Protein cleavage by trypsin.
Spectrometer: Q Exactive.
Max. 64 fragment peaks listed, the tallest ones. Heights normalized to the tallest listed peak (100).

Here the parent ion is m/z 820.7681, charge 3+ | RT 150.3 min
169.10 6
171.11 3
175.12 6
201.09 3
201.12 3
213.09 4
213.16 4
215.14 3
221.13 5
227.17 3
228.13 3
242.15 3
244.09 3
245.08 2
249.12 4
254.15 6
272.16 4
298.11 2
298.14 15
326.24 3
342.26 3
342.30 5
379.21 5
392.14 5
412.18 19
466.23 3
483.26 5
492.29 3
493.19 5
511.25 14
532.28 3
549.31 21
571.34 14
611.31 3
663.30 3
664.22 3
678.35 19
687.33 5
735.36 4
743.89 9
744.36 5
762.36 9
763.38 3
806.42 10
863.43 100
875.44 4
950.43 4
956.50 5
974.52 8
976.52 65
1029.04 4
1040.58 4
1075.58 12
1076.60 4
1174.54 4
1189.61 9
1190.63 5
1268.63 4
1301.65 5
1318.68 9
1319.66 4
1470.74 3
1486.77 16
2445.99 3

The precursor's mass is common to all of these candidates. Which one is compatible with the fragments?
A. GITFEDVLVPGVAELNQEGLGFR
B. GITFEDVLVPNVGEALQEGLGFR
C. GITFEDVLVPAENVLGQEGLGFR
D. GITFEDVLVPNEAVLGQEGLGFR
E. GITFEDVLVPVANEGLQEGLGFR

C, that is, GITFEDVLVPAENVLGQEGLGFR. Compare the matched b and y ions: 14 for A, 15 for B, 19 for C, 17 for D and 15 for E.

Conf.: strong
Matched peaks:
- y1+, 175.12
- y3+, 379.21
- y4+, 492.29
- y5+, 549.31
- y6+, 678.35
- y7+, 806.42
- y8+, 863.43
- y9+, 976.52
- y10+, 1075.58
- y11+, 1189.61
- y12+, 1318.68
- y14+, 1486.77
- y14++, 743.89
- b2+, 171.11
- b3+, 272.16
- b6+, 663.30
- b7+, 762.36
- b8+, 875.44
- b9+, 974.52
- y5-NH3+, 532.28
- y12-NH3+, 1301.65
- y14-NH3++, 735.36
- b3-H2O+, 254.15
- b7-H2O+, 744.36
- b9-H2O+, 956.50
- int. PA, 169.10
- int. AE, 201.09
- int. VL, 213.16
- int. IT, 215.14
- int. TF-CO, 221.13
- int. GLG, 228.13
- int. EN, 244.09
- int. ED, 245.08
- int. TF, 249.12
- int. PAE, 298.14
- int. FED, 392.14
- int. PAEN, 412.18
- int. TFED, 493.19
- int. PAENV, 511.25